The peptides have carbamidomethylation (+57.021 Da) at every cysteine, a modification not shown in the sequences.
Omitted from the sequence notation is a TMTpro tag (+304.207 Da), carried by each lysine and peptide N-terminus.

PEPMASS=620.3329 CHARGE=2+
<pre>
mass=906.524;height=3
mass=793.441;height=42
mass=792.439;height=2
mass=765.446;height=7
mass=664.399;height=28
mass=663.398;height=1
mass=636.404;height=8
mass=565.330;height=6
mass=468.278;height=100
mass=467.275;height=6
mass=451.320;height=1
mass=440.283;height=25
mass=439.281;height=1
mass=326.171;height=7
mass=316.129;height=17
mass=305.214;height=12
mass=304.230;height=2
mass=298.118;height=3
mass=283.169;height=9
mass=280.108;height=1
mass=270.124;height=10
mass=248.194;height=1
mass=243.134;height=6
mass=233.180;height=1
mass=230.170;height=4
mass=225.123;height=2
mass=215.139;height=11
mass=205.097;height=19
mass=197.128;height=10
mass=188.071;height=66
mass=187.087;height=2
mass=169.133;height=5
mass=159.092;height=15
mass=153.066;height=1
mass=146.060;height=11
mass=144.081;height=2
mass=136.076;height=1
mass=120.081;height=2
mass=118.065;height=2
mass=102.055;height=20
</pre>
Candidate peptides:
1. YPVELEW	99%
Modified residues: only the fixed ones; Molecular formula: C54[13C]7H87N9[15N]2O16; Calculated monoisotopic mass: 1238.6508 Da; Precursor mass error: +0.4 ppm; Neutral mass: 1238.651 Da; Order not shown by the fragments: none
Matched peaks: 102.055 -> imm. E, 136.076 -> imm. Y, 159.092 -> imm. W, 169.133 -> int PV-CO, 187.087 -> y1-H2O, 197.128 -> int PV, 205.097 -> y1, 215.139 -> int EL-CO, 225.123 -> int EL-H2O, 243.134 -> int EL, 305.214 -> cleaved tag, 316.129 -> y2-H2O, 326.171 -> int PVE, 440.283 -> a1, 468.278 -> b1, 565.330 -> b2, 636.404 -> a3, 664.399 -> b3, 765.446 -> a4, 793.441 -> b4, 906.524 -> b5

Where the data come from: The biological material was derived from Homo sapiens. Time-resolved IMPRINTS-CETSA (thermal shift proteomics) study of PC3 prostate cancer cells treated with 1 mM gemfibrozil, to find proteins whose thermal stability changes over time after treatment. DMSO control and four treatment times (30 min, 2 h, 6 h, 12 h) in three biological replicates were TMT16-multiplexed per heating temperature and fractionated before LC-MS. Experimental condition: strain: PC3; fraction: 8. Enzyme used for proteolysis: trypsin. These are HCD spectra acquired on Q Exactive.